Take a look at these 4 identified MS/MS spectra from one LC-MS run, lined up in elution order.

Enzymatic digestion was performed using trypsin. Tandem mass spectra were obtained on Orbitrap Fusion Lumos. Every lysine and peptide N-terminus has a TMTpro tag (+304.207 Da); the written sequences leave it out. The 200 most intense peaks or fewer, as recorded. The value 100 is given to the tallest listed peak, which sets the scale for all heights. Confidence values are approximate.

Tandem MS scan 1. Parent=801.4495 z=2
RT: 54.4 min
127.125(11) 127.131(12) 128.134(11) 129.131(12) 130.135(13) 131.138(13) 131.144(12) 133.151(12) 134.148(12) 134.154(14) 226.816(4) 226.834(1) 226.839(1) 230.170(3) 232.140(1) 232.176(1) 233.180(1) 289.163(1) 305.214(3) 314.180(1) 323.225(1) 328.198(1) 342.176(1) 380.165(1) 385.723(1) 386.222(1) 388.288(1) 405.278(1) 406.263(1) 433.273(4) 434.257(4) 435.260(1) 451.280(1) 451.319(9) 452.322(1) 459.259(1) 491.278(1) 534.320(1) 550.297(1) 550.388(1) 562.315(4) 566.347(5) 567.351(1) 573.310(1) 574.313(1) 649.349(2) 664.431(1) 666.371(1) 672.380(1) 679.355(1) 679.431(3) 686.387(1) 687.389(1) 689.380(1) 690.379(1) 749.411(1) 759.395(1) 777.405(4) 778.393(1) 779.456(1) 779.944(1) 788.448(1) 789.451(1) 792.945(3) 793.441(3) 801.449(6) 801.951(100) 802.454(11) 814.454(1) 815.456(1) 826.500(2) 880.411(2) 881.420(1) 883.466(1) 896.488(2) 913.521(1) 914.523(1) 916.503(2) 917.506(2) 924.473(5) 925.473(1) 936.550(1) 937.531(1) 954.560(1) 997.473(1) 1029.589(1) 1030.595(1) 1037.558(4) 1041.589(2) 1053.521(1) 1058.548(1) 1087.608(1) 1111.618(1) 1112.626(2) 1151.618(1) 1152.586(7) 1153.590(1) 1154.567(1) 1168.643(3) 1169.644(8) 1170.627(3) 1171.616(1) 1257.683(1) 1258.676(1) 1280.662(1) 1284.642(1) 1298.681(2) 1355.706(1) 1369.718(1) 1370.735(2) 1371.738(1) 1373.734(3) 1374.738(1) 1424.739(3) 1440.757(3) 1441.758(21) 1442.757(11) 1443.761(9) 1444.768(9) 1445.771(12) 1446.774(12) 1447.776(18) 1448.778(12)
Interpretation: EGPTVQIGGNIGR (90%)
Calculated mass: 1600.8858 Da
Error: -0.8 ppm
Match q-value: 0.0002
Residues the ladder does not order: P3-T4, G8-N10, G12-R13
Annotation: 232.140 is y2+, 573.310 is y6+, 686.387 is y7+, 814.454 is y8+, 913.521 is y9+, 1111.618 is y11+, 1168.643 is y12+, 434.257 is b1+, 491.278 is b2+, 689.380 is b4+, 788.448 is b5+, 916.503 is b6+, 1029.589 is b7+, 1257.683 is b10+, 328.198 is y3-NH3+, 896.488 is y9-NH3+, 1151.618 is y12-NH3+, 406.263 is a1+, 792.945 is prec-NH3++, 801.449 is prec++, 305.214 is intact tag, 127.125 is tag reporter, 127.131 is tag reporter, 128.134 is tag reporter, 129.131 is tag reporter, 130.135 is tag reporter, 131.138 is tag reporter, 131.144 is tag reporter, 133.151 is tag reporter, 134.148 is tag reporter, 134.154 is tag reporter, 435.260 is b1+ isotope, 574.313 is y6+ isotope, 687.389 is y7+ isotope, 690.379 is b4+ isotope, 789.451 is b5+ isotope, 793.441 is prec-NH3++ isotope, 815.456 is y8+ isotope, 914.523 is y9+ isotope, 917.506 is b6+ isotope, 1030.595 is b7+ isotope, 1258.676 is b10+ isotope

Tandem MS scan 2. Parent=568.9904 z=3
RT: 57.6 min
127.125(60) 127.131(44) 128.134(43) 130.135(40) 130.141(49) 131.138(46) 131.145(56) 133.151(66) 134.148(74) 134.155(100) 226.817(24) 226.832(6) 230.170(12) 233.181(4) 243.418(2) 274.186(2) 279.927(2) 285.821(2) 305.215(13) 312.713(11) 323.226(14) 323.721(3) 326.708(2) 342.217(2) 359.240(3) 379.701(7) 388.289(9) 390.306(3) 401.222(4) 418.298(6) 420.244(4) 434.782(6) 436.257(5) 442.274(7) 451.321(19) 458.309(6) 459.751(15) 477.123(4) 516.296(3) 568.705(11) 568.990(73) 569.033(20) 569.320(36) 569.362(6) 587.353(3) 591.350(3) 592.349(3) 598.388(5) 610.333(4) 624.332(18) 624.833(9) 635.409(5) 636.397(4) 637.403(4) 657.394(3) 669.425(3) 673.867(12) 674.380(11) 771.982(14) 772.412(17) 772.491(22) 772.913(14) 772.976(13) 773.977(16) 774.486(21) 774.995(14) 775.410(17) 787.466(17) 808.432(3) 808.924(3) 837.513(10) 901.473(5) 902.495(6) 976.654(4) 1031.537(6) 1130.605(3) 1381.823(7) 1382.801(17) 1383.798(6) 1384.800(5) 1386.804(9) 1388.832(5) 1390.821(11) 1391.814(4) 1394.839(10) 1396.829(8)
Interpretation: RNVEDLSEVALR (99%)
Calculated mass: 1703.9491 Da
Error: +0.2 ppm
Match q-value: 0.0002
Residues the ladder does not order: R1-N2, A10-R12
Annotation: 359.240 is y3+, 458.309 is y4+, 587.353 is y5+, 674.380 is y6+, 787.466 is y7+, 902.495 is y8+, 1031.537 is y9+, 1130.605 is y10+, 459.751 is b5++, 516.296 is b6++, 624.332 is b8++, 673.867 is b9++, 342.217 is y3-NH3+, 657.394 is b3-NH3+, 901.473 is b5-NH3+, 568.990 is prec+++, 305.215 is intact tag, 127.125 is tag reporter, 127.131 is tag reporter, 128.134 is tag reporter, 130.135 is tag reporter, 130.141 is tag reporter, 131.138 is tag reporter, 131.145 is tag reporter, 133.151 is tag reporter, 134.148 is tag reporter, 134.155 is tag reporter, 569.320 is prec+++ isotope, 624.833 is b8++ isotope

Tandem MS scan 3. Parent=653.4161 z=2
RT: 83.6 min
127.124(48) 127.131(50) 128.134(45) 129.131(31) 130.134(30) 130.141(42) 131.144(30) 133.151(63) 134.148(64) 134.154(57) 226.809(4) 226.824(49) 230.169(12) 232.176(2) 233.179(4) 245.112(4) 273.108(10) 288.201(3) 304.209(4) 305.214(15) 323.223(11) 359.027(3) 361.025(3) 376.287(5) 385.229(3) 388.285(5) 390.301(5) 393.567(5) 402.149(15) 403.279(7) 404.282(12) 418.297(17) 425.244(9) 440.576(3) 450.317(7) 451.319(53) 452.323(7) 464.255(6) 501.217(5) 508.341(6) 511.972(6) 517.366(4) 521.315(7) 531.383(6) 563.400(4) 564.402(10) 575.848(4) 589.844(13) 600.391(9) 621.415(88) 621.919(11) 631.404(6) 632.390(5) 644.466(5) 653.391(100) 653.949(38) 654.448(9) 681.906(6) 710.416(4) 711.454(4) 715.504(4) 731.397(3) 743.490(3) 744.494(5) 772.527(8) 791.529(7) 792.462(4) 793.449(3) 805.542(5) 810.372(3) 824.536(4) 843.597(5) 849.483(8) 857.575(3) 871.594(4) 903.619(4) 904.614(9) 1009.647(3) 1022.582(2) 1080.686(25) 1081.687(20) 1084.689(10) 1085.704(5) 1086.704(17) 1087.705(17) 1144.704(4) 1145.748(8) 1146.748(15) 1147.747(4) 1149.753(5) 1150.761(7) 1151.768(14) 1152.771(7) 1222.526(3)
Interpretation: LLLAGVM[Oxidation]LR (90%)
Calculated mass: 1304.8175 Da
Error: +0.1 ppm
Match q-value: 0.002
Residues the ladder does not order: L8-R9
Annotation: 288.201 is y2+, 418.297 is b1+, 531.383 is b2+, 644.466 is b3+, 715.504 is b4+, 772.527 is b5+, 871.594 is b6+, 711.454 is y7-CH4SO+, 824.536 is y8-CH4SO+, 390.301 is a1+, 843.597 is a6+, 621.415 is prec-CH4SO++, 305.214 is intact tag, 127.124 is tag reporter, 127.131 is tag reporter, 128.134 is tag reporter, 129.131 is tag reporter, 130.134 is tag reporter, 130.141 is tag reporter, 131.144 is tag reporter, 133.151 is tag reporter, 134.148 is tag reporter, 134.154 is tag reporter, 621.919 is prec-CH4SO++ isotope

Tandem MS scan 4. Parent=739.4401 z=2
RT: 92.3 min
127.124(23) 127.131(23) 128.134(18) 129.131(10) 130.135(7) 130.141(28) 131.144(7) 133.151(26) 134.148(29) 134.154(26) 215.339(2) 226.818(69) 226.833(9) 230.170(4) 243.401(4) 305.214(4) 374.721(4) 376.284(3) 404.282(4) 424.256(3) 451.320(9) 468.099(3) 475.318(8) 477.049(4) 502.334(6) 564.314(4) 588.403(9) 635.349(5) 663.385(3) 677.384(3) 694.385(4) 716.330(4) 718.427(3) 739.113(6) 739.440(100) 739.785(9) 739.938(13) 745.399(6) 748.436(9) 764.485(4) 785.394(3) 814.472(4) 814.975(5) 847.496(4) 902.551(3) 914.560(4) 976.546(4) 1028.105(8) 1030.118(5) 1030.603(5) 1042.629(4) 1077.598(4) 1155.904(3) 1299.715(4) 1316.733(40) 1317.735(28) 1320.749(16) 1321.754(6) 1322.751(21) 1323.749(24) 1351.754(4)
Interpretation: MQALVETLLR (90%)
Calculated mass: 1476.8659 Da
Error: -0.2 ppm
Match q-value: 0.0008
Residues the ladder does not order: L8-R10
Annotation: 502.334 is y4+, 914.560 is y8+, 1042.629 is y9+, 564.314 is b2+, 635.349 is b3+, 748.436 is b4+, 847.496 is b5+, 976.546 is b6+, 1077.598 is b7+, 739.440 is prec++, 305.214 is intact tag, 127.124 is tag reporter, 127.131 is tag reporter, 128.134 is tag reporter, 129.131 is tag reporter, 130.135 is tag reporter, 130.141 is tag reporter, 131.144 is tag reporter, 133.151 is tag reporter, 134.148 is tag reporter, 134.154 is tag reporter, 739.938 is prec++ isotope